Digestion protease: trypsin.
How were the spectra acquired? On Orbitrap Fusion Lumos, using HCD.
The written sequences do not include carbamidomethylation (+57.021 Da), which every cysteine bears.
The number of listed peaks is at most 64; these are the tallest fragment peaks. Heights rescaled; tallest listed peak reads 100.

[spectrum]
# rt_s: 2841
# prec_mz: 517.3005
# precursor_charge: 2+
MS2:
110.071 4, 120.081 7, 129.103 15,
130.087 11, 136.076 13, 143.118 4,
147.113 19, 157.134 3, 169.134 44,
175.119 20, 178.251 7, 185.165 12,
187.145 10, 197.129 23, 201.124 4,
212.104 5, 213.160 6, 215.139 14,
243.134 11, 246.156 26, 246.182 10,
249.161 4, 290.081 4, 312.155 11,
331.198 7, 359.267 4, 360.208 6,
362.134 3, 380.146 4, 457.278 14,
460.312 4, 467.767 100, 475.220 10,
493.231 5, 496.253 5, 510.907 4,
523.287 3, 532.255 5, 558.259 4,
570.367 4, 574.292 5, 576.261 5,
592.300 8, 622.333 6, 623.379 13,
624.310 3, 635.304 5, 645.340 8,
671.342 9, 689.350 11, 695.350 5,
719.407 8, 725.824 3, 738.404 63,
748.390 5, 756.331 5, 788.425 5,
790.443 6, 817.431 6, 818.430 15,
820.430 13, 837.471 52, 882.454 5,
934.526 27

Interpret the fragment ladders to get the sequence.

For precursor m/z 517.3005 and charge 2+: neutral mass 1032.586 Da.

Start at 19.018 (water plus a proton) and follow the y series from the C-terminus:
y1 147.113: +128.095 = K
y2 246.182: +99.069 = V
y3 359.267: +113.085 = L/I
y4 460.312: +101.045 = T
y5 623.379: +163.067 = Y
y6 738.404: +115.025 = D
y7 837.471: +99.067 = V
y8 934.526: +97.055 = P
From the last y ion to the whole peptide (MH+): 99.07 = V

b ions in order from the N-terminus, measured from a proton (1.007):
b2 197.129: +196.122 = possibly P + V
b? 574.292: +377.163 = an open gap
b? 788.425: +214.133 = possibly L/I + T
The gap from the last b ion to the whole peptide (MH+, less water) is 227.16, which corresponds to possibly A + R, or K + V

Sequence matched: VPVDYTLVK (theoretical mass 1032.586 Da). Telling L from I takes more than these masses.

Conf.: confident, 99%
Peak identities: 467.767 (y(8)^2) | 738.404 (y(6)) | 837.471 (y(7)) | 169.134 (a(2)) | 934.526 (y(8)) | 197.129 (b(2)) | 147.113 (y(1)) | 129.103 (y(1)-H2O) | 215.139 (int TL) | 136.076 (imm. Y) | 623.379 (y(5)) | 185.165 (int LV-CO) | 130.087 (y(1)-NH3) | 689.350 (int PVDYTL) | 312.155 (int PVD) | 475.220 (int PVDY) | 246.182 (y(2)) | 187.145 (int TL-CO) | 213.160 (int LV) | 574.292 (b(5)) | 493.231 (int DYTL) | 788.425 (b(7)) | 460.312 (y(4)) | 380.146 (int DYT) | 359.267 (y(3)) | 362.134 (int DYT-H2O)